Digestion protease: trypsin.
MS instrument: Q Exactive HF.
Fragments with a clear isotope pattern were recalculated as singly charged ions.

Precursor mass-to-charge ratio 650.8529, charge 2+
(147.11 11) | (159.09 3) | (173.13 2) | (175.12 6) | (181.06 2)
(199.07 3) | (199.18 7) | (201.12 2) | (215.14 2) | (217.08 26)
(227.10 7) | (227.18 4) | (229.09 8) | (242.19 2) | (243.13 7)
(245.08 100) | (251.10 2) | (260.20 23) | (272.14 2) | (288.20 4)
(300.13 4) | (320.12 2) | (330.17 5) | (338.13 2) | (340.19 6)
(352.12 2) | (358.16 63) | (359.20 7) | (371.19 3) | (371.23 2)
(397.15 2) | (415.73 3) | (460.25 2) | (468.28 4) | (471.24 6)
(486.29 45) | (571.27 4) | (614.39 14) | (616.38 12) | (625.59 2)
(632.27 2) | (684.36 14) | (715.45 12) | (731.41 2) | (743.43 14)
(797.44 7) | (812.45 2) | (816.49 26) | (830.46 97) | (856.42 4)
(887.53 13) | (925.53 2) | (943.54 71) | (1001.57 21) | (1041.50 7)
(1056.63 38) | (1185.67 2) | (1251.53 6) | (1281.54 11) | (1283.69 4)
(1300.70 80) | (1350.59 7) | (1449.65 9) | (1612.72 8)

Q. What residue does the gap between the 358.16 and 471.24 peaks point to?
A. The observed gap, 113.08, agrees with the residue mass of leucine or isoleucine (L/I), 113.08.

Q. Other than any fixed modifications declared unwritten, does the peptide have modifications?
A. No, there is none to report.

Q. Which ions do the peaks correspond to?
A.
mz,ion
147.11,y1
173.13,LS-CO internal
199.18,LL-CO internal
201.12,LS internal
215.14,EL-CO internal
217.08,a2
227.10,PE internal
227.18,LL internal
242.19,y2-H2O
243.13,EL internal
245.08,b2
260.20,y2
330.17,a3
340.19,PEI internal
358.16,b3
371.23,y3-H2O
415.73,y7 2+
468.28,y4-H2O
471.24,b4
486.29,y4
614.39,y5
743.43,y6
812.45,y7-H2O
830.46,y7
925.53,y8-H2O
943.54,y8
1041.50,b9
1056.63,y9
1185.67,y10
1300.70,precursor

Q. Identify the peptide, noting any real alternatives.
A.
* DELLSEKPEIK: 99%

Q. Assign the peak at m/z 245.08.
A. The peak at m/z 245.08 belongs to b2, i.e. the first 2 residues (DE), charge 1+.